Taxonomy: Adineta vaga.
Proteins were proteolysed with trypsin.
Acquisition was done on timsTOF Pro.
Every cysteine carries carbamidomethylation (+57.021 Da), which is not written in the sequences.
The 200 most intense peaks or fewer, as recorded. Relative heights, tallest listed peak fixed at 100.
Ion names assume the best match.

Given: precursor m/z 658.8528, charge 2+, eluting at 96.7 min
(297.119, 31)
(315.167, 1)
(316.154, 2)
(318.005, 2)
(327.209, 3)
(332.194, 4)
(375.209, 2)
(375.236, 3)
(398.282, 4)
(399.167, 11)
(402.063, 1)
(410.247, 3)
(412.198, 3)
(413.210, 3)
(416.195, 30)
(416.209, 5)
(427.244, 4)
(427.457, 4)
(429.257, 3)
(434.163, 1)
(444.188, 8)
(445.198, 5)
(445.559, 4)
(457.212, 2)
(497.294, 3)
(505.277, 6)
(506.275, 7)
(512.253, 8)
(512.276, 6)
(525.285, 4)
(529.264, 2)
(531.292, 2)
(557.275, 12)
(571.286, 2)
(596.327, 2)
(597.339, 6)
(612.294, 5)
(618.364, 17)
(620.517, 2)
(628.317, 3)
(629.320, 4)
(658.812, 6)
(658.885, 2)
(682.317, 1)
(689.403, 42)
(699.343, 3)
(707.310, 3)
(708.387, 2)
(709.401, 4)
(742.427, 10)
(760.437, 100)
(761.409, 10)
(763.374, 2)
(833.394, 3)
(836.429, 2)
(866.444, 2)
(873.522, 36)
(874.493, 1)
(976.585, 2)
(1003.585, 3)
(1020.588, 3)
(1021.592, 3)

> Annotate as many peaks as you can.
y4 505.277, y5 618.364, y6 689.403, y7 760.437, y8 873.522, y9 1020.588, b3 297.119, b4 444.188, b5 557.275, b6 628.317, b7 699.343, y7-18 742.427, b7-17 682.317, b9-17 866.444, a4 416.195, y9 isotope 1021.592

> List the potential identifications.
[-17.0265]-QANFIAALATWK (confidence 0.99)

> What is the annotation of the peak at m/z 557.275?
m/z 557.275 is due to b5, that is, the first 5 residues (QANFI), charge 1+.

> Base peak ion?
m/z 760.437 is identified as y7, representing the last 7 residues (AALATWK), charge 1+.